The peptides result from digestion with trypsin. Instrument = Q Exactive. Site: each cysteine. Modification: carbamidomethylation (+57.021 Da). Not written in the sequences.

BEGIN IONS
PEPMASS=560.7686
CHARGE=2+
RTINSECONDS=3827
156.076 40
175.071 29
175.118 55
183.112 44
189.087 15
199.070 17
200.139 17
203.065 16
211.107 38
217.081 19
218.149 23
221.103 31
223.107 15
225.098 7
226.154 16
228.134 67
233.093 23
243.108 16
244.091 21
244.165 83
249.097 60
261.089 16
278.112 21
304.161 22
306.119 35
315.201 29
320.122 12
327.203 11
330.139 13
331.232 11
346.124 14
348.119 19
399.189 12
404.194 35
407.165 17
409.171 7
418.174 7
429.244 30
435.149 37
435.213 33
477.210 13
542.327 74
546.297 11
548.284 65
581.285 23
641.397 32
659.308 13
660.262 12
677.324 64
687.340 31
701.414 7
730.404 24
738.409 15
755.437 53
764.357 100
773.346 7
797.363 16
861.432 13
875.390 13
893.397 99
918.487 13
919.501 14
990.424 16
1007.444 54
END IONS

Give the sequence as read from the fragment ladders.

The precursor m/z of 560.7686 at charge 2+ translates to a neutral mass of 1119.523 Da.

y series from the C-terminal end, starting value H2O + H+ (19.018):
y1 175.118: +156.100 = R
y2 304.161: +129.043 = E
y4 548.284: +244.123 = a gap (could be F + P, or L/I + M, in either order)
y5 677.324: +129.040 = E
y6 764.357: +87.033 = S
y7 893.397: +129.040 = E
y8 1007.444: +114.047 = N
Beyond the last y ion, up to the whole peptide (MH+): 113.09 = L/I

Result: LNESE<gap 244.123>ER, incomplete where a mass is shown. Read L as L or I.

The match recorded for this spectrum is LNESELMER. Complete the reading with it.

The gap of 244.123 is LM, calculated 244.125.
Its calculated mass is 1119.523 Da, and the precursor gives 1119.523.

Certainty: firm
Assigned peaks:
- 175.118: y1
- 304.161: y2
- 548.284: y4
- 677.324: y5
- 764.357: y6
- 893.397: y7
- 1007.444: y8
- 228.134: b2
- 418.174: y3-17
- 875.390: y7-18
- 990.424: y8-17
- 211.107: b2-17
- 200.139: a2
- 346.124: ESE internal